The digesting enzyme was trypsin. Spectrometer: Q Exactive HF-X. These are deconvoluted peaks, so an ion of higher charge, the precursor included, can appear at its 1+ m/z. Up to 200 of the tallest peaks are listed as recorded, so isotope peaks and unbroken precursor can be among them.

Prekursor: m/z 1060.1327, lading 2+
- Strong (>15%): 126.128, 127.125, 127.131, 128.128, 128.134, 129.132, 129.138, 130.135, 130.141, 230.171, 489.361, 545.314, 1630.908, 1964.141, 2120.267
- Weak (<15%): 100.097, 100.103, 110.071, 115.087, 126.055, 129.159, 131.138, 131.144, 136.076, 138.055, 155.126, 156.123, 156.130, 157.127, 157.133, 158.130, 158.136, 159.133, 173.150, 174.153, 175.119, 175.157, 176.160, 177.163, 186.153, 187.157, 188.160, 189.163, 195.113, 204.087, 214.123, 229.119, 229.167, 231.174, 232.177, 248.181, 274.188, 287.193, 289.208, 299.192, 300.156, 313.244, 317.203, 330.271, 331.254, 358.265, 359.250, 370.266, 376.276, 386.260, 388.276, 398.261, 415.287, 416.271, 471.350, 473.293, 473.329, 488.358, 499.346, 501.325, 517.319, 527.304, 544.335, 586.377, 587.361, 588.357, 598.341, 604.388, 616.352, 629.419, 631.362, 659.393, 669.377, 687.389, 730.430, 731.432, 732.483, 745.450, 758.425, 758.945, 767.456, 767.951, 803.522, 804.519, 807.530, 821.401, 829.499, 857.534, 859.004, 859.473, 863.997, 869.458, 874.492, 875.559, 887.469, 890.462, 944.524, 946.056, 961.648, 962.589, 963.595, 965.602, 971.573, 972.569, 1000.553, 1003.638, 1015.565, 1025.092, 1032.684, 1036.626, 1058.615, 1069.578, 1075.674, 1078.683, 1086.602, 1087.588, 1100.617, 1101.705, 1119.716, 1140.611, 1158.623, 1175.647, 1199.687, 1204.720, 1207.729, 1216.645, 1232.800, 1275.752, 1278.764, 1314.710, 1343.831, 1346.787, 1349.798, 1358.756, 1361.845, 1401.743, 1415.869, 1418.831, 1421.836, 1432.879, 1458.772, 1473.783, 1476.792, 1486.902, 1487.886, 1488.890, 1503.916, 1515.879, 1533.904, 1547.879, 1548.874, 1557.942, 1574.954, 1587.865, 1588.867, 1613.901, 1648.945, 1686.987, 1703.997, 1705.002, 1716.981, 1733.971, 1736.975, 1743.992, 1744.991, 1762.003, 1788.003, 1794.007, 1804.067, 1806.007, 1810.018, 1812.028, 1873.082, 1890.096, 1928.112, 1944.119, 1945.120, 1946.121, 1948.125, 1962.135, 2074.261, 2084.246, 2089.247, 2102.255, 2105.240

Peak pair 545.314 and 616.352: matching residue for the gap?
Subtraction gives 71.038, which matches the residue mass of alanine (A) (71.037).

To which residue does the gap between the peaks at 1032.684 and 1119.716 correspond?
That is a gap of 87.032, so it matches serine (S) (residue mass 87.032).

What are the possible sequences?
(+229.16)-SVEAAAELSAK(+229.16)DLK(+229.16)
How sure: 99%

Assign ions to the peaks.
376.28 → y1
489.36 → y2
604.39 → y3
961.65 → y4
1032.68 → y5
1119.72 → y6
1232.80 → y7
1361.85 → y8
1432.88 → y9
1503.92 → y10
1574.95 → y11
1704.00 → y12
317.20 → b1
416.27 → b2
545.31 → b3
616.35 → b4
687.39 → b5
758.43 → b6
887.47 → b7
1000.55 → b8
1087.59 → b9
1158.62 → b10
1515.88 → b11
1630.91 → b12
1743.99 → b13
358.27 → y1-18
359.25 → y1-17
471.35 → y2-18
586.38 → y3-18
587.36 → y3-17
1101.71 → y6-18
1343.83 → y8-18
1486.90 → y10-17
398.26 → b2-18
527.30 → b3-18
598.34 → b4-18
669.38 → b5-18
869.46 → b7-18
1069.58 → b9-18
1140.61 → b10-18
289.21 → a1
388.28 → a2
517.32 → a3
588.36 → a4
659.39 → a5
730.43 → a6
859.47 → a7
1487.89 → a11
229.12 → internal VE
300.16 → internal VEA
473.29 → internal K(+229.16)D
629.42 → internal LSAK(+229.16)
631.36 → internal SAK(+229.16)D
230.17 → cleaved tag
126.13 → reporter ion
127.13 → reporter ion
127.13 → reporter ion
128.13 → reporter ion
128.13 → reporter ion
129.13 → reporter ion
129.14 → reporter ion
130.14 → reporter ion
130.14 → reporter ion
131.14 → reporter ion
131.14 → reporter ion
231.17 → cleaved tag 13C
232.18 → cleaved tag 13C2
1488.89 → a11 13C
1705.00 → y12 13C
1744.99 → b13 13C

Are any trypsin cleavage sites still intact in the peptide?
1 altogether: after K11.

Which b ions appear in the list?
b1, b2, b3, b4, b5, b6, b7, b8, b9, b10, b11, b12 and b13.